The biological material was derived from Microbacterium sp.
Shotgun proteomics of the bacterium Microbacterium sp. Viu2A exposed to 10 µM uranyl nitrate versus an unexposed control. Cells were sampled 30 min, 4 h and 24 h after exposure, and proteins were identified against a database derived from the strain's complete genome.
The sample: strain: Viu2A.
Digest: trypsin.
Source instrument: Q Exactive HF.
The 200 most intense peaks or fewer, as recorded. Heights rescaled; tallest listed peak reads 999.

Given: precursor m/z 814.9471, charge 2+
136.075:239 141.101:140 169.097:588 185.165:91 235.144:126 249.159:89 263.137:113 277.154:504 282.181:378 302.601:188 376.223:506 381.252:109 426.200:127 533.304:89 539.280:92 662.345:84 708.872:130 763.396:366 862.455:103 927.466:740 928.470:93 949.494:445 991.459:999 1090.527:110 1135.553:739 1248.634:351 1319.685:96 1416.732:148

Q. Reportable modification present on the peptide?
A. No, there is none to report.

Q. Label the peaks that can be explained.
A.
533.304	y5
662.345	y6
763.396	y7
862.455	y8
949.494	y9
1135.553	y11
1248.634	y12
1319.685	y13
1416.732	y14
708.872	y14²⁺
381.252	b4
185.165	a2
282.181	int LPA

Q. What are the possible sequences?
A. VLPALGESVTEGTVTR, 99%